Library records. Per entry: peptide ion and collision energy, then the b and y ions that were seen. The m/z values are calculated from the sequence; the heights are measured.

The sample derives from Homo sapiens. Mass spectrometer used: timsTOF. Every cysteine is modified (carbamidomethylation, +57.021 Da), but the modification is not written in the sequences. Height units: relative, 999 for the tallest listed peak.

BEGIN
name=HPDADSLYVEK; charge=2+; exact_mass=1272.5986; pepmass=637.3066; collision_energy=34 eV
| M/Z | Height | Annotation |
| ----- | ----- | ----- |
| 235.119 | 282 | b2 |
| 276.155 | 180 | y2 |
| 350.146 | 215 | b3 |
| 375.224 | 357 | y3 |
| 421.183 | 280 | b4 |
| 536.210 | 318 | b5 |
| 538.287 | 282 | y4 |
| 623.242 | 336 | b6 |
| 651.371 | 131 | y5 |
| 736.326 | 196 | b7 |
| 738.403 | 103 | y6 |
| 853.430 | 198 | y7 |
| 899.389 | 999 | b8 |
| 924.467 | 269 | y8 |
| 998.458 | 103 | b9 |
| 1039.494 | 224 | y9 |
| 1127.500 | 107 | b10 |
| 1136.547 | 205 | y10 |
END

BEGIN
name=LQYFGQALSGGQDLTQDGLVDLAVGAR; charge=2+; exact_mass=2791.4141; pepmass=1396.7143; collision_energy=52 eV
| M/Z | Height | Annotation |
| ----- | ----- | ----- |
| 303.178 | 999 | y3 |
| 402.246 | 702 | y4 |
| 473.283 | 741 | y5 |
| 552.282 | 554 | b4 |
| 586.367 | 570 | y6 |
| 701.394 | 515 | y7 |
| 800.462 | 960 | y8 |
| 913.547 | 258 | y9 |
| 921.483 | 242 | b8 |
| 970.568 | 382 | y10 |
| 1065.536 | 226 | b10 |
| 1085.595 | 500 | y11 |
| 1314.701 | 258 | y13 |
| 1542.812 | 273 | y15 |
END

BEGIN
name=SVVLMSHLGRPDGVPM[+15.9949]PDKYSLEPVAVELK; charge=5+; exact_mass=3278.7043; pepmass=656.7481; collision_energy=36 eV
| M/Z | Height | Annotation |
| ----- | ----- | ----- |
| 260.197 | 562 | y2 |
| 286.176 | 693 | b3 |
| 378.237 | 793 | y7^2 |
| 389.239 | 749 | y3 |
| 399.260 | 325 | b4 |
| 488.308 | 443 | y4 |
| 540.803 | 431 | b10^2 |
| 559.345 | 612 | y5 |
| 589.329 | 500 | b11^2 |
| 617.333 | 587 | b6 |
| 658.413 | 768 | y6 |
| 675.353 | 481 | b13^2 |
| 688.395 | 918 | y12^2 |
| 724.888 | 300 | b14^2 |
| 754.392 | 281 | b7 |
| 755.466 | 999 | y7 |
| 773.414 | 493 | b15^2 |
| 794.435 | 412 | y14^2 |
| 846.932 | 599 | b16^2 |
| 867.476 | 181 | b8 |
| 884.509 | 256 | y8 |
| 895.458 | 219 | b17^2 |
| 952.971 | 281 | b18^2 |
| 997.593 | 181 | y9 |
| 1017.019 | 319 | b19^2 |
| 1080.598 | 393 | b10 |
| 1100.564 | 275 | y20^2 |
| 1263.667 | 200 | y23^2 |
| 1292.678 | 219 | b12 |
END